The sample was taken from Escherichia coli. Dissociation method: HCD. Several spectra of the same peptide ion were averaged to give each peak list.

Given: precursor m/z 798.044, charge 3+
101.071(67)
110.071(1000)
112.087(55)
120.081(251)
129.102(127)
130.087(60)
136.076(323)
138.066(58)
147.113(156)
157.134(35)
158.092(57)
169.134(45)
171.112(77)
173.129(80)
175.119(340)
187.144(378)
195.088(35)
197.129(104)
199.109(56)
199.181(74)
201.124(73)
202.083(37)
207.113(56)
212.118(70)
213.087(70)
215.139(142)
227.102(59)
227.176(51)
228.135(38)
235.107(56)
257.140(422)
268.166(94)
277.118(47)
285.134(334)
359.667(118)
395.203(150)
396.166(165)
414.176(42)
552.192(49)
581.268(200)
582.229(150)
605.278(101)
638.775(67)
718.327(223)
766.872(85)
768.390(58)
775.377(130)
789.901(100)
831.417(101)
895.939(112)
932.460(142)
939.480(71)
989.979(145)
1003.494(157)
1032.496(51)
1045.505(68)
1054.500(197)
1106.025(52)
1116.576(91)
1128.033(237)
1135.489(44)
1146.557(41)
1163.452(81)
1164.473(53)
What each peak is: y1 +R 175.119 | y3 +GY 395.203 | y5 +GE 581.268 | y6 +H 718.327 | y6++ 359.667 | y7 +I 831.417 | y8 +T 932.460 | y9 +A 1003.494 | y10 +I 1116.576 | y14++ 789.901 | y16++ +PD 895.939 | y18++ +ST 989.979 | y19++ +E 1054.500 | y20++ +F 1128.033 | b2 +HF 285.134 | b3 +E 414.176 | b10 1163.452 | b10++ 582.229 | b11++ +I 638.775 | y1-NH3 158.092 | y19-H2O++ 1045.505 | b3-H2O 396.166 | a2 257.140 | internal TP-CO 171.112 | internal TI-CO 187.144 | internal HG 195.088 | internal TI-H2O 197.129 | internal TP 199.109 | internal II-CO 199.181 | internal PD 213.087 | internal TI 215.139 | internal II 227.176 | internal FE 277.118 | imm H 110.071 | imm R-NH3 112.087 | imm F 120.081 | imm Y 136.076 | b10 isotope 1164.473
Peptide: HFESTPDTPEIIATIHGEGYR plus a sodium ion in place of a proton (+21.982 Da), site not determined [99%]
From protein: Aerobic respiration control protein ArcA (arcA, P0A9Q1) | Residues: 211-231